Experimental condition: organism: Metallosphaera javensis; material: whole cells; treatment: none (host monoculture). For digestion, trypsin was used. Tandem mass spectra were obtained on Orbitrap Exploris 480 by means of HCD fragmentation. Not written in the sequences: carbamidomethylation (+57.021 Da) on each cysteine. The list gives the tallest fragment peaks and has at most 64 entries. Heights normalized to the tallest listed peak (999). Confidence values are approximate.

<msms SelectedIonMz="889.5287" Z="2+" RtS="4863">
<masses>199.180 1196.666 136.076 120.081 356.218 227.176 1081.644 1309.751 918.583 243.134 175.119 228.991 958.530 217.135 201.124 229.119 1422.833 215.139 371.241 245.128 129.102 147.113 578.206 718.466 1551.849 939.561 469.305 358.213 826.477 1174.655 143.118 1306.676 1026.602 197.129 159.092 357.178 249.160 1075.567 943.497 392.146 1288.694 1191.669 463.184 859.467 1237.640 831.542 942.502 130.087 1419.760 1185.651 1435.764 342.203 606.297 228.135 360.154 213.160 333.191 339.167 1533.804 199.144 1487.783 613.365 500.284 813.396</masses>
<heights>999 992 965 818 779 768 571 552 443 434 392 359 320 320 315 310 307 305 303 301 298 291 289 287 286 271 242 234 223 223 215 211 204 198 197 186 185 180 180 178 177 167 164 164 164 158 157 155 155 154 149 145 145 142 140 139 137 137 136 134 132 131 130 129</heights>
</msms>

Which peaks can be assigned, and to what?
{"immonium F": 120.081, "immonium Y": 136.076, "y1": 175.119, "a2": 199.180, "int(SL)": 201.124, "int(LE-CO)": 215.139, "b2": 227.176, "int(ID)": 229.119, "int(LE)": 243.134, "int(LID)": 342.203, "b3": 356.218, "b4": 469.305, "y6": 718.466, "y7": 831.542, "y8": 918.583, "y9": 1081.644, "y10": 1196.666, "y11": 1309.751, "y12": 1422.833}

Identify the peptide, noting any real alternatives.
ILELIDYSLGFLLIR
Certainty: 99%

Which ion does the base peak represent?
m/z 199.180: a2, the first 2 residues (IL), charge 1+, minus CO.

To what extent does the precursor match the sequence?
+2.2 ppm, based on a calculated m/z of 889.5268.

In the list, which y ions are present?
y1, y6, y7, y8, y9, y10, y11 and y12.

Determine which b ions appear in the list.
b2, b3 and b4.